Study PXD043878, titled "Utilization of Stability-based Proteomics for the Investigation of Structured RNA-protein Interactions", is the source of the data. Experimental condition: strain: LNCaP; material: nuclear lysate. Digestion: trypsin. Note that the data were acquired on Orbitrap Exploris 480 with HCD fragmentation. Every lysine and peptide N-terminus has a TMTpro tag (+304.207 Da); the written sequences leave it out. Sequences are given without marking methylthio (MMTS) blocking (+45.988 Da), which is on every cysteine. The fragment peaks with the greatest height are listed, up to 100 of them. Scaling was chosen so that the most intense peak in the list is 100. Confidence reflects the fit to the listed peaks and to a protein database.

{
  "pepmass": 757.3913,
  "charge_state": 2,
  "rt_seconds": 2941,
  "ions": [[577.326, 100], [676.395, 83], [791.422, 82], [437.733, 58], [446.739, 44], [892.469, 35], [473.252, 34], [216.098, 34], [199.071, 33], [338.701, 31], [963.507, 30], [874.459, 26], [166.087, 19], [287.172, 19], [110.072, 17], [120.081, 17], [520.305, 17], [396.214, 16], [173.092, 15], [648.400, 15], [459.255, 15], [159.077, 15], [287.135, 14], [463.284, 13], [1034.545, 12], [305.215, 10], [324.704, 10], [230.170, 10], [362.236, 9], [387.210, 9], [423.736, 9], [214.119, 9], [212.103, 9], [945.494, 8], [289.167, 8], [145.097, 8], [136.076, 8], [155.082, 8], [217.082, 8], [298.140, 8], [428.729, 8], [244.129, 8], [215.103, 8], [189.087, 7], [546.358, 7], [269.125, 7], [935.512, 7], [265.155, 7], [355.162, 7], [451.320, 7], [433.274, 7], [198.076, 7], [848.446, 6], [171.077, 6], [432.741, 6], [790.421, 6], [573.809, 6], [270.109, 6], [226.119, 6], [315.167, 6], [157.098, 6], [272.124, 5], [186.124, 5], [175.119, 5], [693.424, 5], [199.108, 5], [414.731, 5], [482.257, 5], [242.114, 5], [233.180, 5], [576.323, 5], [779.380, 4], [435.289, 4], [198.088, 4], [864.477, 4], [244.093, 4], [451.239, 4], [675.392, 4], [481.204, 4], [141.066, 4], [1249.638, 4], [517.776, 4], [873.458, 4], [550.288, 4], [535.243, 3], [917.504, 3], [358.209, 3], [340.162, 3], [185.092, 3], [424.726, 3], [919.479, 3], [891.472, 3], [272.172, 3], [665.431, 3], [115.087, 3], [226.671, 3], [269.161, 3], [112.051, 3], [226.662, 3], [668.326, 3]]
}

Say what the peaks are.
166.087,y1 +F
265.155,y2 +V
362.236,b1 +G
463.284,b2 +T
520.305,b3 +G
577.326,b4 +G
676.395,b5 +V
791.422,b6 +D
892.469,b7 +T
963.507,b8 +A
1034.545,b9 +A
1249.638,b12 +TGG
874.459,b7-18
945.494,b8-18
435.289,a2
648.400,a5
864.477,a7
935.512,a8
198.088,internal TGG-18
214.119,internal GGV
216.098,internal TGG
226.119,internal TAA-18
244.129,internal TAA
272.124,internal GVD
287.135,internal ATGG
315.167,internal TGGV
120.081,imm F
305.215,tag ion

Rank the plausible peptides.
GTGGVDTAATGGVF, 0.99

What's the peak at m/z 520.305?
What appears at m/z 520.305 is b3, namely the first 3 residues (GTG), charge 1+.

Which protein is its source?
Creatine kinase U-type, mitochondrial (CKMT1A, P12532), residues 354 to 367.